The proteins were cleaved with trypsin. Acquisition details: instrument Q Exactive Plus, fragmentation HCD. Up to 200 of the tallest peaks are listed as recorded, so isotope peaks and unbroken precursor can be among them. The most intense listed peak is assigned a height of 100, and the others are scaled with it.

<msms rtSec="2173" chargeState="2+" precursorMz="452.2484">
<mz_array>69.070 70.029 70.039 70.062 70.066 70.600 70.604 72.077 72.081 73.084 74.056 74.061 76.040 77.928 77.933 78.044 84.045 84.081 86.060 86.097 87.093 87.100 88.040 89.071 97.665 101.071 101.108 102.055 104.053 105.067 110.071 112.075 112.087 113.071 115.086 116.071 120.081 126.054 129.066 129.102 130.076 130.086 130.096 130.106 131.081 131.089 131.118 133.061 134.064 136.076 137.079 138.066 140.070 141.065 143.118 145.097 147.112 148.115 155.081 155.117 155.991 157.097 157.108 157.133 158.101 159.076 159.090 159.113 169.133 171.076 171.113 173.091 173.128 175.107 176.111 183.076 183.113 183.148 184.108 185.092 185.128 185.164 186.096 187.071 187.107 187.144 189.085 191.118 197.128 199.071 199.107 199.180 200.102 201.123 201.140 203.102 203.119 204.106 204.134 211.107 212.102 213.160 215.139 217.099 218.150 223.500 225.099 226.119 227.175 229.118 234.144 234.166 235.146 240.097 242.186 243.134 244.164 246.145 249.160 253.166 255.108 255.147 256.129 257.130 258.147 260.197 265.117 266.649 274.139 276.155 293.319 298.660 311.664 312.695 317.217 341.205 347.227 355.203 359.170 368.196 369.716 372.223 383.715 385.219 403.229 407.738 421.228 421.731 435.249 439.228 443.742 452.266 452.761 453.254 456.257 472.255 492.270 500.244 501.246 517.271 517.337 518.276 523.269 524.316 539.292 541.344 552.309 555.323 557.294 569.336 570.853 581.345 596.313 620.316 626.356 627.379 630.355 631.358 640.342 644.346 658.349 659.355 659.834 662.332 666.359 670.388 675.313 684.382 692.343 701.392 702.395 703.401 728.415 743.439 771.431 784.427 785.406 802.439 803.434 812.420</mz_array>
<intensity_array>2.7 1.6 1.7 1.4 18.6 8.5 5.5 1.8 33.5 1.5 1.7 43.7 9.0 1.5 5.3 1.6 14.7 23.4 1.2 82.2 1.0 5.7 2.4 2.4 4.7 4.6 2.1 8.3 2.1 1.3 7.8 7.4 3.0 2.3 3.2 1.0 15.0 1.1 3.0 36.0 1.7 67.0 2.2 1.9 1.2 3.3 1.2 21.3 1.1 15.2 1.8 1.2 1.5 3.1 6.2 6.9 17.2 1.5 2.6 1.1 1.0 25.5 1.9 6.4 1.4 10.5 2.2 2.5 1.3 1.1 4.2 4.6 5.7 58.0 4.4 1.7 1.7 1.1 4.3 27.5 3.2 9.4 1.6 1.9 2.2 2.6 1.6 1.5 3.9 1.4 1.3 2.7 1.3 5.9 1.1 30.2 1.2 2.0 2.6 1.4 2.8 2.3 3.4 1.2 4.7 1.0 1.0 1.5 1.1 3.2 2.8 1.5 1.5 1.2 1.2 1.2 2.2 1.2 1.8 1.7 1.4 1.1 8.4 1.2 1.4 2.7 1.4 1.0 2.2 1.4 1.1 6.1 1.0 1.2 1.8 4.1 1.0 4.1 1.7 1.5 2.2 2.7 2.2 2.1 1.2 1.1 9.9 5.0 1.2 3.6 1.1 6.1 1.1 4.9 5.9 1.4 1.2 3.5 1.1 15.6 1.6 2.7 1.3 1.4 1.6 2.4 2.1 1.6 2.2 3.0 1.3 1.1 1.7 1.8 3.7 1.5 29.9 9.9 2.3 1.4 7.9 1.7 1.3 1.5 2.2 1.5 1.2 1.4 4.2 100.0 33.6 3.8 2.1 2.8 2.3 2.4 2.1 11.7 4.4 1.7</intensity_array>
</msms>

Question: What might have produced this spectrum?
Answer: TTAIRDLGG (confidence 0.99)

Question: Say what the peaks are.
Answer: 76.040 y1; 133.061 y2; 246.145 y3; 517.271 y5; 630.355 y6; 701.392 y7; 802.439 y8; 203.102 b2; 274.139 b3; 658.349 b6; 771.431 b7; 500.244 y5-NH3; 784.427 y8-H2O; 785.406 y8-NH3; 185.092 b2-H2O; 256.129 b3-H2O; 640.342 b6-H2O; 74.061 a1; 175.107 a2; 743.439 a7; 143.118 int(LG-CO); 145.097 int(TA-CO); 155.081 int(TA-H2O); 157.133 int(AI-CO); 171.113 int(LG); 173.091 int(TA); 185.128 int(AI); 201.123 int(DL-CO); 229.118 int(DL); 385.219 int(IRD); 456.257 int(AIRD); 86.097 imm(L/I); 88.040 imm(D); 112.087 imm(R-NH3); 87.100 imm(L/I) M+1; 134.064 y2 M+1; 176.111 a2 M+1; 186.096 b2-H2O M+1; 204.106 b2 M+1; 257.130 b3-H2O M+1; 501.246 y5-NH3 M+1; 518.276 y5 M+1; 631.358 y6 M+1; 659.355 b6 M+1; 702.395 y7 M+1; 703.401 y7 M+2

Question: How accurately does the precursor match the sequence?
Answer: Theoretical m/z = 452.2483, thus error = +0.1 ppm.